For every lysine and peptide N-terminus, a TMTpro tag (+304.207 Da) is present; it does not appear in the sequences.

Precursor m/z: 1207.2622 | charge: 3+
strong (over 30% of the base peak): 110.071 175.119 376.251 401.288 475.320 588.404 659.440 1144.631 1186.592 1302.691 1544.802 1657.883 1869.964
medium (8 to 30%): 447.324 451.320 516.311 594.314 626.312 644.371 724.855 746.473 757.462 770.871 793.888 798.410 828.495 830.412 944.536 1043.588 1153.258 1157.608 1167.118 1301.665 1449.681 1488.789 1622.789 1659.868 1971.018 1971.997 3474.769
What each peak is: 175.119 -> y_1 +R, 401.288 -> y_3 +II, 516.311 -> y_4 +D, 644.371 -> y_5 +Q, 757.462 -> y_6 +I, 828.495 -> y_7 +A, 1043.588 -> y_9 +SQ, 1144.631 -> y_10 +T, 1302.691 -> y_12 +GT, 1544.802 -> y_15 +GGQ, 1657.883 -> y_16 +I, 1869.964 -> y_18 +PD, 1971.018 -> y_19 +T, 376.251 -> b_1 +A, 475.320 -> b_2 +V, 588.404 -> b_3 +L, 659.440 -> b_4 +A, 746.473 -> b_5 +S, 944.536 -> b_7-CH4SO, 1301.665 -> b_10-CH4SO, 447.324 -> a_2, 110.071 -> imm H
Match: AVLASM(ox)DNENM(ox)HTPDIGGQGTTSQAIQDIIR, probability 0.99
Mods: oxidation on M6 and oxidation on M11
Error: +1.9 ppm
Intensity explained: 72%
Backbone bonds with an ion: 18 of 30
Source protein: Isocitrate dehydrogenase [NAD] subunit gamma 1, mitochondrial (Idh3g, P70404)
Location: 351-381
Organism: Mus musculus
Order not shown by the fragments: M6-H12, P14-D15, G17-Q19, G20-T21, S23-Q24

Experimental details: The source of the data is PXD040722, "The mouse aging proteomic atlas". Organism: Mus musculus. Experimental condition: strain: C57BL/6J; genotype: wild type; mixed in run: ages 6, 15, 24 and 30 months. The peptides come from proteins digested with trypsin. Instrument of acquisition: Orbitrap Fusion Lumos.